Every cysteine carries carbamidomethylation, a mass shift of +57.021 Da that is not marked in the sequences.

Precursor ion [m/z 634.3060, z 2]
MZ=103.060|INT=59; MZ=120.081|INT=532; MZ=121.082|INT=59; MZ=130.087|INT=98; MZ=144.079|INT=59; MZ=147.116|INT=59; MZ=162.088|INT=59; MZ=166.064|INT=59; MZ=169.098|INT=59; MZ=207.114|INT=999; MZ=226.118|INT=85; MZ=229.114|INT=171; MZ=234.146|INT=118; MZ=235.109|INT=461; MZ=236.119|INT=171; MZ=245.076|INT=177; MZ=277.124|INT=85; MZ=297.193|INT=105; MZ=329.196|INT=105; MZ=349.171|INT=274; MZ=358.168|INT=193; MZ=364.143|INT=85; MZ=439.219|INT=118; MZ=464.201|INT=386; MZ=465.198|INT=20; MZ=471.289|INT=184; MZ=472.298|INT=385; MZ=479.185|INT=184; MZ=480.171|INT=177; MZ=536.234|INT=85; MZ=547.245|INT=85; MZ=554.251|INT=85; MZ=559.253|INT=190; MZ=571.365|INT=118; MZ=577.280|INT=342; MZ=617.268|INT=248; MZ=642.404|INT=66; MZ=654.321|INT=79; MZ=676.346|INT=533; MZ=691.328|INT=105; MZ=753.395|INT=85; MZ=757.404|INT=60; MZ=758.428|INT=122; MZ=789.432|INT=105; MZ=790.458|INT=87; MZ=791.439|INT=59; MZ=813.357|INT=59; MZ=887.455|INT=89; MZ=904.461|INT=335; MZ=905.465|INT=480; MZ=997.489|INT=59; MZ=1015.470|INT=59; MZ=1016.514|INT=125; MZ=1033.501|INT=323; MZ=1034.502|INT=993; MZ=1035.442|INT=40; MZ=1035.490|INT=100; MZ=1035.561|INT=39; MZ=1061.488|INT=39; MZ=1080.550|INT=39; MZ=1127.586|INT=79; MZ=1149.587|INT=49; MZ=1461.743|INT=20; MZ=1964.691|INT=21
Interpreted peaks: 120.081 [imm(F)], 130.087 [y_1-NH3], 207.114 [a_2], 234.146 [y_2], 235.109 [b_2], 245.076 [internal ED], 349.171 [y_3], 364.143 [b_3], 464.201 [y_4], 479.185 [b_4], 577.280 [y_5], 676.346 [y_6], 691.328 [b_6], 789.432 [y_7], 904.461 [y_8], 1033.501 [y_9]
Best hit: SFEDIVLDDSK [near certain, 99%]
Calculated monoisotopic mass: 1266.5980 Da; Precursor error: -0.4 ppm; Explained intensity: 46%; Precursor neutral mass: 1266.597 Da

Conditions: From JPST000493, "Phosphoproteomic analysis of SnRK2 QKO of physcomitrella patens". The sample: organism: Physcomitrella patens. The protein sample was treated with trypsin for digestion. Mass spectrometer used: TripleTOF 5600.